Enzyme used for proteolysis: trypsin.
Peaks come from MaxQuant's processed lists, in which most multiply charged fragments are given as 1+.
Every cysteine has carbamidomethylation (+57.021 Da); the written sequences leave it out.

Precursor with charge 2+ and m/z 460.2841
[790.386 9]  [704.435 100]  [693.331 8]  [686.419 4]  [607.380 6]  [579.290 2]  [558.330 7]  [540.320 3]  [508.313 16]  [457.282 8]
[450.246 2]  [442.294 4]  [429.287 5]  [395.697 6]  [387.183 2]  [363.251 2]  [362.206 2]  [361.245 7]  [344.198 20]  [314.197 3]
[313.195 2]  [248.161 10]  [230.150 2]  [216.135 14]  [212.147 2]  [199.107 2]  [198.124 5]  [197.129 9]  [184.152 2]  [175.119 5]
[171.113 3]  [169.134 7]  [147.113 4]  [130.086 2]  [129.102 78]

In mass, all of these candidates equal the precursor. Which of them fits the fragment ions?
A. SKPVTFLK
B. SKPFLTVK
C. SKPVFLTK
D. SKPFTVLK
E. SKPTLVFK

C fits best. b and y ions with a match: 5 for A, 4 for B, 7 for C, 4 for D and 4 for E.

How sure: very high
Fragment ions: y1-H2O = 129.10; y1-NH3 = 130.09; y1 = 147.11; internal-PV-CO = 169.13; internal-PV = 197.13; b2-H2O = 198.12; b2-NH3 = 199.11; b2 = 216.14; y2-H2O = 230.15; y2 = 248.16; internal-PVF = 344.20; y3 = 361.25; internal-FLT = 362.21; internal-PVFL = 457.28; y4 = 508.31; internal-PVFLT = 558.33; y5 = 607.38; y6-H2O = 686.42; y6 = 704.44